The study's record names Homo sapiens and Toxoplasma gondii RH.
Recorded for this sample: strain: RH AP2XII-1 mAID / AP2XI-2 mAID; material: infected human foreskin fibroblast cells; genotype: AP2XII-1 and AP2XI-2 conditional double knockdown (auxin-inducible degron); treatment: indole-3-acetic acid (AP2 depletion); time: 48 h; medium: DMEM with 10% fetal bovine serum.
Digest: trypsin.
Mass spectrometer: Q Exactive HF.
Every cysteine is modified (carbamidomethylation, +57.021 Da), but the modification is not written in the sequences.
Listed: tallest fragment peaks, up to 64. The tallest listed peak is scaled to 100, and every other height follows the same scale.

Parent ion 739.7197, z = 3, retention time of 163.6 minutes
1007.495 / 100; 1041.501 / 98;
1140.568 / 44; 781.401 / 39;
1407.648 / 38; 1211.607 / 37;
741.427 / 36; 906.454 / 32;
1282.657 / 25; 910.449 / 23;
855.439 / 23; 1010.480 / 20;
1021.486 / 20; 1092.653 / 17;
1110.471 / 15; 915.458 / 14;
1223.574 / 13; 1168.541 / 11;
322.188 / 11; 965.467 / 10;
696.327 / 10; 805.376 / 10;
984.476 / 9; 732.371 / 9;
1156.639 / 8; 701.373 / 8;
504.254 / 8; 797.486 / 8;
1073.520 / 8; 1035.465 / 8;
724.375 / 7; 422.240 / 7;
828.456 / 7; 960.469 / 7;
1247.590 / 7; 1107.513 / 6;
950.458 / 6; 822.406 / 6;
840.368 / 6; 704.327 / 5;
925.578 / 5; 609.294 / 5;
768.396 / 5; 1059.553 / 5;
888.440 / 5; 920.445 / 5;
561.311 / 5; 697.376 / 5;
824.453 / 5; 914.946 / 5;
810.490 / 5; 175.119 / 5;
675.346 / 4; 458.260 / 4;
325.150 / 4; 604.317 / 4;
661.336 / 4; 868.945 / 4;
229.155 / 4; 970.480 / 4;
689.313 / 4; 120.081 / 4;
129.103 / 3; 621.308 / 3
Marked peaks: 1007.495 is y8+ | 781.401 is y6+ | 1407.648 is y12+ | 910.449 is y7+ | 1223.574 is y10+ | 504.254 is y8++ | 724.375 is y5+ | 422.240 is int PPVQ | 704.327 is y12++ | 920.445 is b17-NH3++ | 561.311 is y4+ | 914.946 is y16++ | 810.490 is b7+ | 175.119 is y1+ | 120.081 is F immonium
Top candidate: FKLPPVQPSSEPEGYTVWR
Assignment confidence: almost certain
Not ruled out: n/a
Elemental formula: C104H153N25O29
Monoisotopic mass: 2216.1266 Da
Protein: Peptidase S15, putative (BN1205_071200, B9PQG3)
Protein positions: 32-50
Taxon: Toxoplasma gondii
Observed mass: 2216.137 Da
Order not fixed by the main ion series: F1-L3, P4-Q7, P8-S9, S10-E11, T16-W18